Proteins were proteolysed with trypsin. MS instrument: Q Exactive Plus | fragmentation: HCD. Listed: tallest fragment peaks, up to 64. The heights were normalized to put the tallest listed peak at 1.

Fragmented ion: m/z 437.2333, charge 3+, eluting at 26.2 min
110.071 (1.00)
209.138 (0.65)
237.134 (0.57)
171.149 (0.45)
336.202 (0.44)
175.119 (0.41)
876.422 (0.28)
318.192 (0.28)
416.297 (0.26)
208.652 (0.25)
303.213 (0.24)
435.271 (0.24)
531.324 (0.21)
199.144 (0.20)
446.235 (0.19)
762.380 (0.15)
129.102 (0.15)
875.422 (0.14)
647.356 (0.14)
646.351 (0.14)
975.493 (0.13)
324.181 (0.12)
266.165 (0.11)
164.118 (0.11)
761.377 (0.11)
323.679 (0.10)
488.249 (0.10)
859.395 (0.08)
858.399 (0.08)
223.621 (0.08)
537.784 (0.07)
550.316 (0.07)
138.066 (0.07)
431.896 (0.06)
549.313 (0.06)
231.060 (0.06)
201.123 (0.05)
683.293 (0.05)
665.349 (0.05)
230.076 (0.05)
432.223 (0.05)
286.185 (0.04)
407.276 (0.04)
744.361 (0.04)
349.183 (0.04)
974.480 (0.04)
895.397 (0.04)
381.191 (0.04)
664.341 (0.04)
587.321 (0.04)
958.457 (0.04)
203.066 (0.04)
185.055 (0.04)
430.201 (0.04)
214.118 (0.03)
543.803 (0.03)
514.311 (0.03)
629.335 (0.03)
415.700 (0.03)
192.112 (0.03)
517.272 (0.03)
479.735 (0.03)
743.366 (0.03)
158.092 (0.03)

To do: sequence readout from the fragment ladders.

The precursor has m/z 437.2333 and charge 3+, which gives a neutral mass of 1308.678 Da.

y-ion ladder, read starting at the C-terminus, from H2O plus a proton (19.018):
y1 175.119: +156.101 = R
y2 303.213: +128.094 = K
y3 416.297: +113.084 = L/I
y4 531.324: +115.027 = D
y5 646.351: +115.027 = D
y6 761.377: +115.026 = D
y7 875.422: +114.045 = N
y8 974.480: +99.058 = V
Gap between the last y ion and the whole peptide (MH+): 335.21 = an unread stretch

b fragments, read from the N-terminus, starting with one proton (1.007):
b2 237.134: +236.127 = a gap, perhaps H + V
b3 336.202: +99.068 = V
b4 435.271: +99.069 = V
b5 549.313: +114.042 = N
b6 664.341: +115.028 = D

Reading, N- to C-terminus: (236.127 Da)VVNDDDLKR (unresolved stretches are given as masses). L is written for L/I.

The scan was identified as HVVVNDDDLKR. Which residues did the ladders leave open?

236.127 Da is HV, whose residues add up to 236.127.
Total: 1308.679 Da calculated, 1308.678 Da from the precursor.

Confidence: 0.99
Fragment annotation:
- 110.07: immonium H
- 158.09: y1-NH3
- 171.15: internal-VV-CO
- 175.12: y1
- 199.14: internal-VV
- 203.07: internal-DD-CO
- 208.65: y3^2
- 209.14: a2
- 214.12: internal-VN
- 230.08: internal-ND
- 231.06: internal-DD
- 237.13: b2
- 266.17: y4^2
- 286.19: y2-NH3
- 303.21: y2
- 318.19: b3-H2O
- 323.68: y5^2
- 336.20: b3
- 381.19: y6^2
- 407.28: a4
- 416.30: y3
- 435.27: b4
- 531.32: y4
- 549.31: b5
- 646.35: y5
- 664.34: b6
- 743.37: y6-H2O
- 761.38: y6
- 858.40: y7-NH3
- 859.40: y7-NH3 M+1
- 875.42: y7
- 974.48: y8
Probable co-eluting peptide: LSEHSELAPSSR (3+, m/z 438.22): b2 201.12, y3 349.18, y4 446.24, y5 517.27, b6 683.29